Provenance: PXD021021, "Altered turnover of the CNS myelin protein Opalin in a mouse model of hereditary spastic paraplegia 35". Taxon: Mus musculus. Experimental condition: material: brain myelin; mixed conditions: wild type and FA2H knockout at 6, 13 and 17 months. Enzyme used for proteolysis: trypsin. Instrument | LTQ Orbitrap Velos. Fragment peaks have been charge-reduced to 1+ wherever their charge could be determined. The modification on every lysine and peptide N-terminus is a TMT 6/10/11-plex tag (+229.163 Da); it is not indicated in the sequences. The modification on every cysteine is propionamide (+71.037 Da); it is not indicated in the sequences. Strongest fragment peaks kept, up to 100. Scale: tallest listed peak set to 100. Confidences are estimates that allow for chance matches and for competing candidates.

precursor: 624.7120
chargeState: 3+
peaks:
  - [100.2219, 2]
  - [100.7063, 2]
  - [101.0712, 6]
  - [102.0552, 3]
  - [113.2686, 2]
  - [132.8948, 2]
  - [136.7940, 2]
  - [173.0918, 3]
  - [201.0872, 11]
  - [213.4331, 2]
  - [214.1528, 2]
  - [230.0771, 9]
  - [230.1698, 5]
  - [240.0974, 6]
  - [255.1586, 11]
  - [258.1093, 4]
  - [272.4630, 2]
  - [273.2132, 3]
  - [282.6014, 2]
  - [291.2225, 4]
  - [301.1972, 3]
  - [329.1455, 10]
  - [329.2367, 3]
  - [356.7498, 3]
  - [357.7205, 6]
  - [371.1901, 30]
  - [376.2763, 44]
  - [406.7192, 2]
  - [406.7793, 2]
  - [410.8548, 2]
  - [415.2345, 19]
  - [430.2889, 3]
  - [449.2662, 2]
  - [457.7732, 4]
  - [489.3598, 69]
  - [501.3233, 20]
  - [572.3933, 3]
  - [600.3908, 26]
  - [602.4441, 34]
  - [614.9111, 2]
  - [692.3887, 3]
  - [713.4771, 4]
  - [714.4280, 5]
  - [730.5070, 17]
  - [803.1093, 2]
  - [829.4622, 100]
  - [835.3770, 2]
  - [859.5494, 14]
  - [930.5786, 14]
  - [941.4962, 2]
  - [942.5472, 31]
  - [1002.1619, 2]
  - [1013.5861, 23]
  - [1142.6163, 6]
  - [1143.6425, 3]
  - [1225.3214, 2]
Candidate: VTAVNDIAEQLLK - near certain
PTMs: only the fixed ones
Molecular formula: C78[13C]8H148N18[15N]2O25
Precursor mass error: +0.4 ppm
Intensity explained: 84%
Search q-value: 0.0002
Protein match: Spectrin beta chain (Sptbn2, Q68FG2)
Precursor neutral mass: 1871.114 Da
Residues whose order the peaks leave open: none
Assigned peaks: 829.4622 b6, 489.3598 y2, 376.2763 y1, 602.4441 y3, 942.5472 b7, 371.1901 int EQL, 600.3908 b4, 1013.5861 b8, 501.3233 b3, 730.5070 y4, 859.5494 y5, 930.5786 y6, 201.0872 int AE, 329.1455 int VND, 230.0771 int ND, 240.0974 int EQ-H2O, 101.0712 imm(Q), 1142.6163 b9, 714.4280 b5, 230.1698 tag ion, 713.4771 y4-NH3, 258.1093 int EQ, 102.0552 imm(E), 329.2367 b1, 430.2889 b2, 173.0918 int TA, 572.3933 a4